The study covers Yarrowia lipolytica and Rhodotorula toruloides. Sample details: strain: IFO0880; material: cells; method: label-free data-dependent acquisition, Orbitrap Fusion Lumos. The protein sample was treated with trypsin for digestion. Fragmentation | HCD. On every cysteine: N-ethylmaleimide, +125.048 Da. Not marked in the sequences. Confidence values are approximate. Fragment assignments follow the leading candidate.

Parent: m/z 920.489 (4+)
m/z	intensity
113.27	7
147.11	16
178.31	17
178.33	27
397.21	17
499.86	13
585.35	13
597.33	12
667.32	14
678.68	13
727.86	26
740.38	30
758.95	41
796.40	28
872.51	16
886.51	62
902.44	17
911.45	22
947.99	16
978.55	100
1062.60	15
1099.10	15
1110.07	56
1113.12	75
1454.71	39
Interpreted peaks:
147.11: y1+
397.21: y3+
597.33: y5+
1454.71: y14+
727.86: y14++
758.95: b15++
886.51: b18++
978.55: b20++
1062.60: b22++
1113.12: b23++
Peptide: RLLRPSVGLPSPATAPSAPSPATPSAAQSTSQSIYSK
Certainty: uncertain
Observed mass: 3677.927 Da